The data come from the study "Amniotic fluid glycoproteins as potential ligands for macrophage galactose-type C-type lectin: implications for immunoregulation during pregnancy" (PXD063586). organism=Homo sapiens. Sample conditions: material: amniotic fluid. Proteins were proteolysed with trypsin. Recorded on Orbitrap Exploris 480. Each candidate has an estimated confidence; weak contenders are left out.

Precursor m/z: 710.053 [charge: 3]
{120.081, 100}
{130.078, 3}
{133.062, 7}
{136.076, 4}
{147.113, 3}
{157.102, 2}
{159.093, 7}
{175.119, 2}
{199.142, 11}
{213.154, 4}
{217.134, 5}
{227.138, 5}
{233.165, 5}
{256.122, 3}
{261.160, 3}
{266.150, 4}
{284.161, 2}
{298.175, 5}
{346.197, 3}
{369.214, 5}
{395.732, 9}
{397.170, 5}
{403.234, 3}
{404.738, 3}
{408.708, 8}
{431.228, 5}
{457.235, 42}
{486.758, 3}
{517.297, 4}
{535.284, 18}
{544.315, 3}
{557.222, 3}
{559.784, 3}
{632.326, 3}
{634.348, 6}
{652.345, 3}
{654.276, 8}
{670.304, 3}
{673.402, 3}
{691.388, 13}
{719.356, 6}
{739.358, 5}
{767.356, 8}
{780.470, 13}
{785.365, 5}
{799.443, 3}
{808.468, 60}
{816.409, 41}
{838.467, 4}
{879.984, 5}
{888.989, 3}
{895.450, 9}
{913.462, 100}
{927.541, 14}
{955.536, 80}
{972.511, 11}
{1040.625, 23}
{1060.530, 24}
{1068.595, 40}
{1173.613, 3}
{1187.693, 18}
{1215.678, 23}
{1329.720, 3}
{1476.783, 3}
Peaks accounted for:
147.113 → y1
517.297 → y4
632.326 → y5
719.356 → y6
816.409 → y7
408.708 → y7^2
913.462 → y8
457.235 → y8^2
1060.530 → y9
1173.613 → y10
808.468 → b8
404.738 → b8^2
955.536 → b9
1215.678 → b11
895.450 → y8-H2O
691.388 → b7-H2O
346.197 → b7-H2O^2
395.732 → b8-H2O^2
780.470 → a8
927.541 → a9
1187.693 → a11
233.165 → FI-CO internal
261.160 → FI internal
266.150 → PSV-H2O internal
284.161 → PSV internal
397.170 → PPSD internal
431.228 → PSVF internal
544.315 → PSVFI internal
557.222 → PSDEQ internal
654.276 → PPSDEQ internal
670.304 → PSDEQL internal
120.081 → imm(F)
Top candidate: [Delta:H(2)C(2)]-RTVAAPSVFIFPPSDEQLK (about even, 45%)
Measured neutral mass: 2127.137 Da